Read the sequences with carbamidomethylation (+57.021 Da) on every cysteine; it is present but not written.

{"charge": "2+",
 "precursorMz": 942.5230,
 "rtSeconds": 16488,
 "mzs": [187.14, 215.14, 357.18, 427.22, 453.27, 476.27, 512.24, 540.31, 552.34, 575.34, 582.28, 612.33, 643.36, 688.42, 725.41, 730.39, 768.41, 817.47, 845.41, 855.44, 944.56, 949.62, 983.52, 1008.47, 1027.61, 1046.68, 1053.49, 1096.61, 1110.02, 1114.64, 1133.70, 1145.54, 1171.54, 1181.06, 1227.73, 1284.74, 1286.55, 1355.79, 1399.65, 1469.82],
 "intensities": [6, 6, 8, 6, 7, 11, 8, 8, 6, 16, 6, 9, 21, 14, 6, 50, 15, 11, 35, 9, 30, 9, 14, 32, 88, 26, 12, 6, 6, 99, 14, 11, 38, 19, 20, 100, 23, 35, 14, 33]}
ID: TLAENAGLSPLEIVTDLK
How sure: 0.99
Calculated mass: 1883.0252 Da; Intensity explained: 53%; Bond coverage: 11 of 17; Protein's organism: Toxoplasma gondii; Precursor neutral mass: 1883.031 Da; Peptide ends: one end was not made by the enzyme
Assigned peaks:
- 187.14: a2
- 215.14: b2
- 427.22: internal SPLE
- 453.27: internal PLEI
- 476.27: y4
- 512.24: b5-NH3
- 552.34: internal PLEIV
- 575.34: y5
- 582.28: b6-H2O
- 688.42: y6
- 817.47: y7
- 1027.61: y9
- 1114.64: y10
- 1227.73: y11
- 1284.74: y12
- 1355.79: y13
- 1469.82: y14

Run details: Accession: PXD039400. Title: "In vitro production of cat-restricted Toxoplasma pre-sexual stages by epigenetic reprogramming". Species in the dataset: Homo sapiens and Toxoplasma gondii RH. Sample conditions: strain: RH AP2XII-1 mAID / AP2XI-2 mAID; material: infected human foreskin fibroblast cells; genotype: AP2XII-1 and AP2XI-2 conditional double knockdown (auxin-inducible degron); treatment: indole-3-acetic acid (AP2 depletion); time: 48 h; medium: DMEM with 10% fetal bovine serum. Digestion protease: trypsin. The measurements were made on Q Exactive HF.